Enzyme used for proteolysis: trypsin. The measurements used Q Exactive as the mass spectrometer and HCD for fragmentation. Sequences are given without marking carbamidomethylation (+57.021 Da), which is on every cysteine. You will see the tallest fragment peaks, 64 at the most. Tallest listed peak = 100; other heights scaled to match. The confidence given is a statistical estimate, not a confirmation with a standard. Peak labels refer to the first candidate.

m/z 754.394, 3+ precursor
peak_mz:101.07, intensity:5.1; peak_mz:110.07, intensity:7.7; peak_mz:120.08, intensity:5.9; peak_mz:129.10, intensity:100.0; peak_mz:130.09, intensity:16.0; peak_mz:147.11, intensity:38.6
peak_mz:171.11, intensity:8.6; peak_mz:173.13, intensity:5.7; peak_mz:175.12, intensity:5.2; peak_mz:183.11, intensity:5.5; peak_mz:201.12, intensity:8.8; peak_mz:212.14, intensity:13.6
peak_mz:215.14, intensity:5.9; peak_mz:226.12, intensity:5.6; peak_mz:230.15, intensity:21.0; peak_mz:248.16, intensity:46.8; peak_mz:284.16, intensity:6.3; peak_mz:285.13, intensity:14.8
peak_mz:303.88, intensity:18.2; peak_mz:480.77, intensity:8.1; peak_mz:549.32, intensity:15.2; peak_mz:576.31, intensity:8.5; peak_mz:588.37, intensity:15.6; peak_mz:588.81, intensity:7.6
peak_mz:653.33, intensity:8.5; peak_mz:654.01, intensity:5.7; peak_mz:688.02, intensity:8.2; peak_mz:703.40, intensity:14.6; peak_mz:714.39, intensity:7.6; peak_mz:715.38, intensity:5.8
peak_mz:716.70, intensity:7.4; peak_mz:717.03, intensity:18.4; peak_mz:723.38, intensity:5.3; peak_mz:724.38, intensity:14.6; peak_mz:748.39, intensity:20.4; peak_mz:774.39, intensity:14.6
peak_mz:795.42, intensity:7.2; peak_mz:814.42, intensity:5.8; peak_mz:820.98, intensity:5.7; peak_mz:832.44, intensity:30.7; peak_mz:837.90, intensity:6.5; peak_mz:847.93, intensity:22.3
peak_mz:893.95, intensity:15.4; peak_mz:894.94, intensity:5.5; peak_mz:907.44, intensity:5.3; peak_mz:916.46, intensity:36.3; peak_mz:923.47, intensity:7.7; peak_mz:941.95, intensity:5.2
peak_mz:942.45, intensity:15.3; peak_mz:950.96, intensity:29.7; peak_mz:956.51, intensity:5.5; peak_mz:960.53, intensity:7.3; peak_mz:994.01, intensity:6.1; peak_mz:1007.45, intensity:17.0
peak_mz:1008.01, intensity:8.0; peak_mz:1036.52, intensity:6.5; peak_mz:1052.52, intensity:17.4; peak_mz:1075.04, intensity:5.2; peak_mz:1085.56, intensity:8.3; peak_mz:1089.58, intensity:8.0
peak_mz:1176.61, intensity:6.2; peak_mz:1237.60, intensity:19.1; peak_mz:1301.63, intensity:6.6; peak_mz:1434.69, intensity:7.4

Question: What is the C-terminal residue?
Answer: Lysine, written K.

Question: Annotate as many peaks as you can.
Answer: 147.11 (y1 +K) | 248.16 (y2 +T) | 588.37 (y5 +LNI) | 703.40 (y6 +D) | 832.44 (y7 +E) | 960.53 (y8 +K) | 480.77 (y8²⁺) | 1089.58 (y9 +E) | 1176.61 (y10 +S) | 588.81 (y10²⁺) | 653.33 (y11²⁺ +E) | 1434.69 (y12 +E) | 774.39 (y13²⁺ +L) | 847.93 (y14²⁺ +F) | 916.46 (y15²⁺ +H) | 654.01 (y16³⁺ +K) | 716.70 (y18³⁺ +ST) | 201.12 (b2 +LS) | 714.39 (b6) | 956.51 (b8 +LE) | 1085.56 (b9 +E) | 1301.63 (b11 +SE) | 715.38 (b12²⁺ +K) | 893.95 (b15²⁺ +EDL) | 950.96 (b16²⁺ +N) | 129.10 (y1-H2O) | 130.09 (y1-NH3) | 230.15 (y2-H2O) | 814.42 (y7-H2O) | 907.44 (y15-H2O²⁺) | 183.11 (b2-H2O) | 284.16 (b3-H2O) | 549.32 (b5-H2O) | 942.45 (b16-NH3²⁺) | 173.13 (a2) | 748.39 (parent-H2O³⁺) | 215.14 (IT internal) | 285.13 (HF internal) | 110.07 (H immonium) | 120.08 (F immonium) | 717.03 (y18³⁺ 13C)

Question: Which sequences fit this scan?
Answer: LSTKHFLEESEKEDLNITK (confidence 0.99)